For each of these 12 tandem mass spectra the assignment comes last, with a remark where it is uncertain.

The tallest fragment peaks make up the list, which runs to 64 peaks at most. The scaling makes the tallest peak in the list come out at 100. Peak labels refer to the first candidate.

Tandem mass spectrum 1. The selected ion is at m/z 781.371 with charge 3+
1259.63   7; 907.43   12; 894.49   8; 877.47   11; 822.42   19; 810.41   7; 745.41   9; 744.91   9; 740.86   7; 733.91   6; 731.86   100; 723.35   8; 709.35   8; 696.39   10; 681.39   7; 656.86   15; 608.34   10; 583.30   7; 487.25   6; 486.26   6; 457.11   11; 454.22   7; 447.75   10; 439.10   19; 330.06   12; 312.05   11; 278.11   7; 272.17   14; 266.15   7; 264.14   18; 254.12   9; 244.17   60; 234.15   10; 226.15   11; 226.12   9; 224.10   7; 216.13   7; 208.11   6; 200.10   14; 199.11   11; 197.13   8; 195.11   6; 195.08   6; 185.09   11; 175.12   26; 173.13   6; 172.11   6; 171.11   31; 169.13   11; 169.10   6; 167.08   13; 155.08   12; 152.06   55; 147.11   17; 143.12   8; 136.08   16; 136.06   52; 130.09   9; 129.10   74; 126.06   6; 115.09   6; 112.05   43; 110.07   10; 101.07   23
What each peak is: 147.11 [y1 +K], 244.17 [y2 +P], 487.25 [y4 +QD], 696.39 [y13^2], 744.91 [y14^2 +P], 907.43 [y17^2 +ASS[+79.9663]], 129.10 [y1-H2O], 130.09 [y1-NH3], 226.15 [y2-H2O], 101.07 [immonium Q], 745.41 [y14^2 M+1]
Ranked matches:
- GGQGTQASS[+79.9663]PPPSDAPVIKQDPK	likely, 65%
- GGQGTQAS[+79.9663]SPPPSDAPVIKQDPK	unlikely, 20%
Too few site-determining ions to place the modification firmly.

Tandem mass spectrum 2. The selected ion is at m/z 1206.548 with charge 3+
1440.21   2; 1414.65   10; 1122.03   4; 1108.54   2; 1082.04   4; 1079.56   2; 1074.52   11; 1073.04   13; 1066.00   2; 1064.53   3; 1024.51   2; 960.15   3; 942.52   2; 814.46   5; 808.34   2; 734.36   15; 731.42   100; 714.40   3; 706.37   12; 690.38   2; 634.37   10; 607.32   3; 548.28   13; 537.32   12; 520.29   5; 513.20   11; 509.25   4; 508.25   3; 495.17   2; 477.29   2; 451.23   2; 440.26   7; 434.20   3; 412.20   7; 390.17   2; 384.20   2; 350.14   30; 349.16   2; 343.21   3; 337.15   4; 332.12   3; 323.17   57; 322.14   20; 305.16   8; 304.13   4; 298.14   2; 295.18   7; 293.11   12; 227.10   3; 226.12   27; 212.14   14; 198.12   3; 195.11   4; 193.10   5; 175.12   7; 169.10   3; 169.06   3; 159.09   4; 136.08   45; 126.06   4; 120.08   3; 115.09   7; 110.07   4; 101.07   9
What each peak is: 175.12 [y1 +R], 343.21 [y3 +PA], 440.26 [y4 +P], 537.32 [y5 +P], 634.37 [y6 +P], 731.42 [y7 +P], 1122.03 [y21^2], 350.14 [b3 +[+42.0106]-SGY], 513.20 [b4 +Y], 520.29 [y5-NH3], 714.40 [y7-NH3], 814.46 [y8-H3PO4], 942.52 [y9-H3PO4], 1024.51 [y20-H3PO4^2], 1073.04 [y21-H3PO4^2], 169.06 [b2-H2O], 332.12 [b3-H2O], 322.14 [a3], 169.10 [int PA], 195.11 [int PP], 198.12 [int PQ-CO], 226.12 [int PQ], 293.11 [int YE], 323.17 [int PPQ], 390.17 [int YEP], 412.20 [int PQW], 451.23 [int PQPQ], 508.25 [int PPAGGQ], 509.25 [int PQWP], 548.28 [int PPQPQ], 734.36 [int PPQPQW], 101.07 [immonium Q], 110.07 [immonium H], 136.08 [immonium Y], 159.09 [immonium W]
Ranked matches:
- [+42.0106]-SGYYEPPQPQWPPAGGQVSGWEHQT[+79.9663]PPPPPAR	probable, 90%
Calculated monoisotopic mass: 3616.6201 Da; Backbone bonds with an ion: 9 of 31

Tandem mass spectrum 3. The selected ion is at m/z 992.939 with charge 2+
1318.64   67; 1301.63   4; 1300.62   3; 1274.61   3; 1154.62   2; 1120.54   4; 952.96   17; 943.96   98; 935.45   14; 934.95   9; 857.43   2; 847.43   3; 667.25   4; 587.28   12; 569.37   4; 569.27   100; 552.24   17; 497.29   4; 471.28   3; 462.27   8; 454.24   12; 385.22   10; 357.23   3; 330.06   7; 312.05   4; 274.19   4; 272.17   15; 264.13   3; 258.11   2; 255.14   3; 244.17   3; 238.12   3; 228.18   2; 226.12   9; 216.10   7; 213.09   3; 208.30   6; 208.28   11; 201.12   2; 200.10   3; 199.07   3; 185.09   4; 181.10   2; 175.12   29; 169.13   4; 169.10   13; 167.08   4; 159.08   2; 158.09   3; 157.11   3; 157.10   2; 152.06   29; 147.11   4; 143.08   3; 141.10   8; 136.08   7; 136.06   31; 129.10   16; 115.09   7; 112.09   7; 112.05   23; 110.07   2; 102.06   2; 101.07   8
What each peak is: 175.12 [y1 +R], 274.19 [y2 +V], 462.27 [y4 +TS], 847.43 [y7 +QQE], 1120.54 [y9 +SW], 1318.64 [y11 +PT], 385.22 [b3 +RVE], 667.25 [b5 +S[+79.9663]D], 157.11 [y1-H2O], 158.09 [y1-NH3], 1300.62 [y11-H2O], 454.24 [b4-H3PO4], 569.27 [b5-H3PO4], 228.18 [a2], 357.23 [a3], 943.96 [precursor-H3PO4^2], 185.09 [int DP-CO], 213.09 [int DP], 258.11 [int QE], 101.07 [immonium Q], 102.06 [immonium E], 112.09 [immonium R-NH3], 1301.63 [y11-H2O M+1]
Ranked matches:
- RVES[+79.9663]DPTSWQQETSVR	confident, 99%
Calculated monoisotopic mass: 1983.8687 Da; Backbone bonds with an ion: 7 of 15

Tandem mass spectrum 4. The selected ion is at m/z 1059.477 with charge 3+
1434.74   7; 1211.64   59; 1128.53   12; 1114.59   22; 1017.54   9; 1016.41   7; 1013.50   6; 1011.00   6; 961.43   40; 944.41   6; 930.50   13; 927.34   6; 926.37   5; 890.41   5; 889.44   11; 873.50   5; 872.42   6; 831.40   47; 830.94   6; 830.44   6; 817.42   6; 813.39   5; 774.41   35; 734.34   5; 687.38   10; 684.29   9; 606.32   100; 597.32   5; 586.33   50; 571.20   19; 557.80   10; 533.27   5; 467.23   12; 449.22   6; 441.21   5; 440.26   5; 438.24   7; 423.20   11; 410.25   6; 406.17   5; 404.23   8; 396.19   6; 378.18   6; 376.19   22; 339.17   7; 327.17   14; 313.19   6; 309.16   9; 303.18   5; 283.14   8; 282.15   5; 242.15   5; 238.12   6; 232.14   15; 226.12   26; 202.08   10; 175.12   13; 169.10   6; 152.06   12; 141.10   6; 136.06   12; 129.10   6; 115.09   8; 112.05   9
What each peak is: 175.12 [y1 +R], 232.14 [y2 +G], 376.19 [y4 +GS], 586.33 [y6 +PI], 687.38 [y7 +T], 774.41 [y8 +S], 930.50 [y10 +GV], 1017.54 [y11 +S], 1114.59 [y12 +P], 557.80 [y12^2], 1211.64 [y13 +P], 606.32 [y13^2], 202.08 [b2 +SN], 597.32 [y13-H2O^2], 1011.00 [y22-H2O^2], 141.10 [int AP-CO], 169.10 [int AP], 226.12 [int PQ], 282.15 [int PPS], 283.14 [int PAN], 309.16 [int TPQ-H2O], 327.17 [int TPQ], 339.17 [int PPSG], 438.24 [int PPSGV], 441.21 [int PANGT]
Ranked matches:
- SNT[+79.9663]NGSSNGAAPANGTPQTSAPPSGVSTPIGSGR	unlikely, 20%
- SNTNGS[+79.9663]SNGAAPANGTPQTSAPPSGVSTPIGSGR	unlikely, 20%
- SNTNGSS[+79.9663]NGAAPANGTPQTSAPPSGVSTPIGSGR	unlikely, 15%
- SNTNGSSNGAAPANGT[+79.9663]PQTSAPPSGVSTPIGSGR	unlikely, 15%
Too few site-determining ions to place the modification firmly.

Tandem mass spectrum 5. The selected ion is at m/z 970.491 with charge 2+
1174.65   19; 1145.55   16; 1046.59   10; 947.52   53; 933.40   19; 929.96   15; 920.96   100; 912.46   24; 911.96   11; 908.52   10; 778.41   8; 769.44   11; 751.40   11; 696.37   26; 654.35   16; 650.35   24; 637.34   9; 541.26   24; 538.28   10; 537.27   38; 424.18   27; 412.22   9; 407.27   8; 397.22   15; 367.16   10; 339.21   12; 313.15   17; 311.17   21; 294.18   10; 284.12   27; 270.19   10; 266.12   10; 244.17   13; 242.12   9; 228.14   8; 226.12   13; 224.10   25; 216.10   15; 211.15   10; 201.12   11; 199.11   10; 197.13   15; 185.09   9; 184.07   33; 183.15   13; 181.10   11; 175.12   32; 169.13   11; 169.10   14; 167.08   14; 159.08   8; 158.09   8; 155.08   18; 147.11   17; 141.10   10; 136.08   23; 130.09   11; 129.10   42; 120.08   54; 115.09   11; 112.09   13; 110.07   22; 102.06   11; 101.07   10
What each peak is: 147.11 [y1 +K], 294.18 [y2 +F], 407.27 [y3 +L], 751.40 [y6 +NTE], 947.52 [y8 +PV], 1046.59 [y9 +V], 1174.65 [y11 +GA], 159.08 [b2 +GT], 129.10 [y1-H2O], 130.09 [y1-NH3], 242.12 [b3-H3PO4], 313.15 [b4-H3PO4], 228.14 [int GAV], 311.17 [int PVN], 412.22 [int PVNT], 541.26 [int PVNTE], 102.06 [immonium E], 120.08 [immonium F]
Ranked matches:
- GTT[+79.9663]AELLGAVPVNTELFK	probable, 95%
Calculated monoisotopic mass: 1938.9704 Da; Backbone bonds with an ion: 8 of 17

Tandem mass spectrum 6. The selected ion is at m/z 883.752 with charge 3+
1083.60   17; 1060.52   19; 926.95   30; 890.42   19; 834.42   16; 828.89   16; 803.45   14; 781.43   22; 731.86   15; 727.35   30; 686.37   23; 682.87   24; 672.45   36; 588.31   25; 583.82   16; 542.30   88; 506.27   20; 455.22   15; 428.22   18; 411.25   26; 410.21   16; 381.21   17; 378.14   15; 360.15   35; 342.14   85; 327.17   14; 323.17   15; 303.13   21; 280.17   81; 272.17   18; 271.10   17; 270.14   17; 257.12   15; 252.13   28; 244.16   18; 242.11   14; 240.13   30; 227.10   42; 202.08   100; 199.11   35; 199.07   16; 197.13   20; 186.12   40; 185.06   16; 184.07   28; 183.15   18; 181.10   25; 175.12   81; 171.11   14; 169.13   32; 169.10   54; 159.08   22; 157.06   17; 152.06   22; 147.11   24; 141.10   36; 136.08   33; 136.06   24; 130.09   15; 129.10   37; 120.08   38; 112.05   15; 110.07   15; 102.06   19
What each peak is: 175.12 [y1 +R], 588.31 [y6], 1083.60 [y10], 542.30 [y10^2], 731.86 [y13^2 +PTT[+79.9663]], 202.08 [b2 +SN], 303.13 [b3 +T], 583.82 [y11-H3PO4^2], 682.87 [y13-H3PO4^2], 803.45 [y15-H3PO4^2], 184.07 [b2-H2O], 185.06 [b2-NH3], 240.13 [int PAA], 252.13 [int TPA-H2O], 270.14 [int TPA], 327.17 [int QPT], 428.22 [int ADLQ], 102.06 [immonium E]
Ranked matches:
- SNTPAASMADLQPTT[+79.9663]PIERPGTSAR	probable, 85%
Calculated monoisotopic mass: 2648.2265 Da; Backbone bonds with an ion: 6 of 24

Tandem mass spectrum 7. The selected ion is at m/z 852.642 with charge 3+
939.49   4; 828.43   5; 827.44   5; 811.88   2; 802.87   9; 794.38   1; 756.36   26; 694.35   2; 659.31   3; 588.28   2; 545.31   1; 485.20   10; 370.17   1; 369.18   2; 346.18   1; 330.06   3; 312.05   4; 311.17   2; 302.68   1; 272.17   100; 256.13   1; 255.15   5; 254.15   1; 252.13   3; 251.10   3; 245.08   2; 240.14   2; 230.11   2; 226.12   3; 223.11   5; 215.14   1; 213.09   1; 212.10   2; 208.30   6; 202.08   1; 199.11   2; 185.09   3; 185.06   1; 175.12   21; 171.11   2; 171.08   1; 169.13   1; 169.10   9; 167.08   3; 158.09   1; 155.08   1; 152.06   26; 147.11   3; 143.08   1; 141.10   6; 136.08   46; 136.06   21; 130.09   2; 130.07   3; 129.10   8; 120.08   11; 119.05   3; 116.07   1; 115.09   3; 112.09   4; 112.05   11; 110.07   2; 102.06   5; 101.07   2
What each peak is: 175.12 [y1 +R], 272.17 [y2 +P], 588.28 [y5 +SND], 659.31 [y6 +A], 756.36 [y7 +P], 251.10 [b2 +YS], 158.09 [y1-NH3], 255.15 [y2-NH3], 223.11 [a2], 370.17 [a3], 141.10 [int PA-CO], 169.10 [int PA], 185.09 [int DP-CO], 202.08 [int SN], 213.09 [int DP], 245.08 [int DE], 256.13 [int PAS], 485.20 [int PASND], 102.06 [immonium E], 112.09 [immonium R-NH3], 120.08 [immonium F], 136.08 [immonium Y]
Ranked matches:
- YSFDS[+79.9663]TASTS[+79.9663]ADDEYPASNDPR	unlikely, 15%
- YSFDS[+79.9663]TAS[+79.9663]TSADDEYPASNDPR	unlikely, 10%
- YSFDSTAS[+79.9663]TS[+79.9663]ADDEYPASNDPR	unlikely, 5%
- YSFDST[+79.9663]ASTS[+79.9663]ADDEYPASNDPR	unlikely, 5%
Too few site-determining ions to place the modification firmly.

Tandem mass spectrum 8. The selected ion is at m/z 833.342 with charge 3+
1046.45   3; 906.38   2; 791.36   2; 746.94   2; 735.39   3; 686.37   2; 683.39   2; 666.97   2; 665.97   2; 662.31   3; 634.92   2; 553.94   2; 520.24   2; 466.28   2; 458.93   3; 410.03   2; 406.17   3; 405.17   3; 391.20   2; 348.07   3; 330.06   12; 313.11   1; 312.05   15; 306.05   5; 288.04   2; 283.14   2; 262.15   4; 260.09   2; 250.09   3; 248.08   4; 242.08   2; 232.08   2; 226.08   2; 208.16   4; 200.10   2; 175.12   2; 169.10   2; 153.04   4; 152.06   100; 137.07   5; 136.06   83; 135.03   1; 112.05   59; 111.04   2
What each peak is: 175.12 [y1 +R], 262.15 [y2 +S], 391.20 [y3 +E], 520.24 [y4 +E], 662.31 [y6 +AA], 791.36 [y7 +E], 906.38 [y8 +D], 260.09 [b3 +DGS], 1046.45 [y10-H3PO4], 242.08 [b3-H2O], 313.11 [b4-H2O]
Ranked matches:
- DGSAQAGASQPANAQS[+79.9663]ADEAAEESR	likely, 75%
- DGSAQAGAS[+79.9663]QPANAQSADEAAEESR	unlikely, 15%
Too few site-determining ions to place the modification firmly.

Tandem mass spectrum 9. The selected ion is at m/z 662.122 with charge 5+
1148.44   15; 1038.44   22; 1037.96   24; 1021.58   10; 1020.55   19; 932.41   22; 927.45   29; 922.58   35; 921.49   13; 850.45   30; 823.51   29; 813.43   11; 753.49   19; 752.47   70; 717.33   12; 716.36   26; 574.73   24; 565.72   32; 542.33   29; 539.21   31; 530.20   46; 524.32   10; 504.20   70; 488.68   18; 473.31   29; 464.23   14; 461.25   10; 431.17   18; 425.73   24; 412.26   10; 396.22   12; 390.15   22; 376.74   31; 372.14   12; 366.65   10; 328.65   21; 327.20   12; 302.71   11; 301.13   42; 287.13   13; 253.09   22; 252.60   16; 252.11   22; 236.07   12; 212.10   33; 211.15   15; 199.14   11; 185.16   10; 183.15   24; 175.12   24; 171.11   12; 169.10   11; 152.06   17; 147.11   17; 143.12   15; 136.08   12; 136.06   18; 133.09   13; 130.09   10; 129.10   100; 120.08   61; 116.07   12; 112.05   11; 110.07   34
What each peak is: 147.11 [y1 +K], 473.31 [y4 +PTK], 850.45 [y7 +PLS[+79.9663]], 425.73 [y7^2], 921.49 [y8 +A], 461.25 [y8^2], 1020.55 [y9 +V], 253.09 [b2 +DH], 390.15 [b3 +H], 504.20 [b4 +N], 252.60 [b4^2], 301.13 [b5^2 +P], 366.65 [b6^2 +M], 431.17 [b7^2 +E], 488.68 [b8^2 +D], 539.21 [b9^2 +T], 1148.44 [b10 +A], 574.73 [b10^2], 932.41 [b16^2], 1037.96 [b18^2 +PN], 129.10 [y1-H2O], 130.09 [y1-NH3], 542.33 [y5-H3PO4], 752.47 [y7-H3PO4], 376.74 [y7-H3PO4^2], 823.51 [y8-H3PO4], 412.26 [y8-H3PO4^2], 922.58 [y9-H3PO4], 372.14 [b3-H2O], 530.20 [b9-H2O^2], 565.72 [b10-H2O^2], 143.12 [int VA-CO], 169.10 [int AP], 171.11 [int VA], 183.15 [int PI-CO], 199.14 [int VV], 211.15 [int PI], 212.10 [int NP], 252.11 [int HN], 327.20 [int NLV], 716.36 [int PIKFDD], 110.07 [immonium H], 120.08 [immonium F]
Ranked matches:
- DHHNPMEDTAPIKFDDPNLVVAPLS[+79.9663]PTKK	confident, 98%
Calculated monoisotopic mass: 3305.5792 Da; Backbone bonds with an ion: 16 of 28

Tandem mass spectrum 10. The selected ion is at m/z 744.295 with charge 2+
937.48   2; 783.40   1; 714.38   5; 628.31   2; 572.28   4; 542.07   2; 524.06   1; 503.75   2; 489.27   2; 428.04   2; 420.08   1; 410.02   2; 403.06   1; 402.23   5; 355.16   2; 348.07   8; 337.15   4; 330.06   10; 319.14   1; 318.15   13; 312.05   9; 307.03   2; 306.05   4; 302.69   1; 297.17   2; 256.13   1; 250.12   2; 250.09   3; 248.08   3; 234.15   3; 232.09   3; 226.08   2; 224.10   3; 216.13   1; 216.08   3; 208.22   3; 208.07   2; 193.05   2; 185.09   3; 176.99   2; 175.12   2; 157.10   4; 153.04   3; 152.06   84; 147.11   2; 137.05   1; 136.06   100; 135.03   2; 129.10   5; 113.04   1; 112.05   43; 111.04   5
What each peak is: 147.11 [y1 +K], 234.15 [y2 +S], 402.23 [y4 +PA], 489.27 [y5 +S], 714.38 [y8 +PGA], 185.09 [b2 +SP], 129.10 [y1-H2O], 216.13 [y2-H2O], 783.40 [y9-H3PO4], 937.48 [y11-H3PO4], 355.16 [b4-H3PO4], 157.10 [a2]
Ranked matches:
- SPTS[+79.9663]PGS[+79.9663]PGASPASK	possible, 45%
- SPT[+79.9663]SPGS[+79.9663]PGASPASK	unlikely, 25%
- S[+79.9663]PTSPGS[+79.9663]PGASPASK	unlikely, 20%
Too few site-determining ions to place the modification firmly.

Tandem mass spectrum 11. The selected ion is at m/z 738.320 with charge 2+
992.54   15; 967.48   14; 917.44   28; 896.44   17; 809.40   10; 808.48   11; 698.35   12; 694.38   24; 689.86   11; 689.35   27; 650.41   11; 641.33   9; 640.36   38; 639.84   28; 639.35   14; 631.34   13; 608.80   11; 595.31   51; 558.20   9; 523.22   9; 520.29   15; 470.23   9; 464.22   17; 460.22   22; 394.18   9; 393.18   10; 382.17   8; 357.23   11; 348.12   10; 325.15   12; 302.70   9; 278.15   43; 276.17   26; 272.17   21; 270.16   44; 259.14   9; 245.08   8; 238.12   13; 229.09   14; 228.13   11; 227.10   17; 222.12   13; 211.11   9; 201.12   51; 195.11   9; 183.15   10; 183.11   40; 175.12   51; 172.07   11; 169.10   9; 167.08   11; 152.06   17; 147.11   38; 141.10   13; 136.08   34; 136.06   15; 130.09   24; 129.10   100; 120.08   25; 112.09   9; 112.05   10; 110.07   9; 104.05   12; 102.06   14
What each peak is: 175.12 [y1 +R], 595.31 [y4 +PHW], 694.38 [y5 +V], 809.40 [y6 +D], 896.44 [y7 +S], 967.48 [y8 +A], 227.10 [b2-H2O], 110.07 [immonium H], 112.09 [immonium R-NH3]
Ranked matches:
- [+42.0106]-TTS[+79.9663]PASDVPHWR	possible, 40%
- [+42.0106]-TT[+79.9663]SPASDVPHWR	unlikely, 35%
- [+42.0106]-T[+79.9663]TSPASDVPHWR	unlikely, 20%
Too few site-determining ions to place the modification firmly.

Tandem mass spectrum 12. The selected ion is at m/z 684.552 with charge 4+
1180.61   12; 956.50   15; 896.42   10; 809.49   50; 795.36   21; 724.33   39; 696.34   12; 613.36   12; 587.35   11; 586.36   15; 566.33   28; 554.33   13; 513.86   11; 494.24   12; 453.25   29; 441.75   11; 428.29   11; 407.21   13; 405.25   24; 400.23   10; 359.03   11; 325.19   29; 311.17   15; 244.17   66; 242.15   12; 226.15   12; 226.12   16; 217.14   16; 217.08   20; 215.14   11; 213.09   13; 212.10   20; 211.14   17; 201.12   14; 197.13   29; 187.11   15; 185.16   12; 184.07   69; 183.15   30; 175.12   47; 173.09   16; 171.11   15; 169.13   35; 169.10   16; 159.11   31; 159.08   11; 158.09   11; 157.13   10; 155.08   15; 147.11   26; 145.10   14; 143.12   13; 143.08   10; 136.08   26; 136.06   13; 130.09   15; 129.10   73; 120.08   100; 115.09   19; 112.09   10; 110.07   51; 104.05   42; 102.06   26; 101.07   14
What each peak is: 175.12 [y1 +R], 407.21 [y3 +MT], 724.33 [y6 +STE], 795.36 [y7 +A], 896.42 [y8 +T], 696.34 [b6], 494.24 [b9^2 +PGH], 158.09 [y1-NH3], 143.08 [b3-H2O^2], 102.06 [immonium E], 104.05 [immonium M], 110.07 [immonium H], 112.09 [immonium R-NH3]
Ranked matches:
- KSST[+79.9663]VIPGHMMSSIGDMTASTEMTR	unlikely, 35%
- KSS[+79.9663]TVIPGHMMSSIGDMTASTEMTR	unlikely, 30%
- KS[+79.9663]STVIPGHMMSSIGDMTASTEMTR	unlikely, 20%
Too few site-determining ions to place the modification firmly.

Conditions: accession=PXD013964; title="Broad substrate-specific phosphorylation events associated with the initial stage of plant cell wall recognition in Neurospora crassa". The sample material stems from Neurospora crassa. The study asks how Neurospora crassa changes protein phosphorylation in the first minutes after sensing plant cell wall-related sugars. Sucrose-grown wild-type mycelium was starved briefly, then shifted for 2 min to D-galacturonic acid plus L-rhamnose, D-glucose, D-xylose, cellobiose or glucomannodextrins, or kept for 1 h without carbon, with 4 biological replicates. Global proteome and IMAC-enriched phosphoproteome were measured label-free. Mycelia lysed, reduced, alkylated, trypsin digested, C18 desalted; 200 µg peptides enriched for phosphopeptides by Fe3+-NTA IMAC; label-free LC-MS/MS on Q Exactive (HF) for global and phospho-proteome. The proteins underwent trypsin digestion.